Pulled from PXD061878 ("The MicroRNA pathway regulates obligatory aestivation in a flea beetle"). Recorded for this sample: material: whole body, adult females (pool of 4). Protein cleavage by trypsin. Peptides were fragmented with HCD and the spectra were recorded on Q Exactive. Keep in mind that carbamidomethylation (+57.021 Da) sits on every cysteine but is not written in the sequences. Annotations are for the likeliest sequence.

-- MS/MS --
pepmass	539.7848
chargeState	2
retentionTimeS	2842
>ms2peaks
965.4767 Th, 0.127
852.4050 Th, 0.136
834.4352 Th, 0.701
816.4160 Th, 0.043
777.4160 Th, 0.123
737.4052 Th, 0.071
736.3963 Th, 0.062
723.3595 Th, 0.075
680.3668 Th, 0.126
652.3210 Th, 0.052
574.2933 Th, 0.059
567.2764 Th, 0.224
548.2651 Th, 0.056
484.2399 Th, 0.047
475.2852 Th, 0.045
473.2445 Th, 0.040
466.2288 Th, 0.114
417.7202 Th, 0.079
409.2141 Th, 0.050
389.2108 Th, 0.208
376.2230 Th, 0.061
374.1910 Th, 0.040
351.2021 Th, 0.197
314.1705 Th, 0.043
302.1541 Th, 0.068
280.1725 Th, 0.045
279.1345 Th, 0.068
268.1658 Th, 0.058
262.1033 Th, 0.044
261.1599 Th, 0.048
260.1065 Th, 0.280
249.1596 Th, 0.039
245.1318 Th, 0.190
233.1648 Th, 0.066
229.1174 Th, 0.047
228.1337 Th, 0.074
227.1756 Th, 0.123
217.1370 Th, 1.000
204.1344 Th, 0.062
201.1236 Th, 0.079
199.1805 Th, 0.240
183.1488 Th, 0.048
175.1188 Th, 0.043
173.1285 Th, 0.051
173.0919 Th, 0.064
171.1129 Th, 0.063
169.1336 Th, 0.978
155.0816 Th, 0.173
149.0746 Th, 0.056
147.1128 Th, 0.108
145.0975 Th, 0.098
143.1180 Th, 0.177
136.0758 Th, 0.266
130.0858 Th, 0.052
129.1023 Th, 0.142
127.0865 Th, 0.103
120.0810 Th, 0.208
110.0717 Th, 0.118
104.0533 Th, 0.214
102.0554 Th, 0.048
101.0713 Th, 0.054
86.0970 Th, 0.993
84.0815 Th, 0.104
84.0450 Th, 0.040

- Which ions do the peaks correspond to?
  84.0815	imm(K-NH3)
86.0970	imm(L/I)
104.0533	imm(M)
120.0810	imm(F)
127.0865	int(GP-CO)
129.1023	y1-H2O
130.0858	y1-NH3
147.1128	y1
155.0816	int(GP)
204.1344	y2
217.1370	a2
245.1318	b2
268.1658	int(GPL)
302.1541	b3
351.2021	y3
389.2108	y7++
417.7202	y8++
466.2288	y4
567.2764	y5
680.3668	y6
777.4160	y7
834.4352	y8
965.4767	y9

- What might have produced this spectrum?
  * LMGPLTDFGK (very high)

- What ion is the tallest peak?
  The peak at m/z 217.1370 is the ion a2, which here means the first 2 residues (LM), charge 1+, minus CO.

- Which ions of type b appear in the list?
  b2 and b3.

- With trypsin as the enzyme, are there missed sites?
  Missed sites: 0.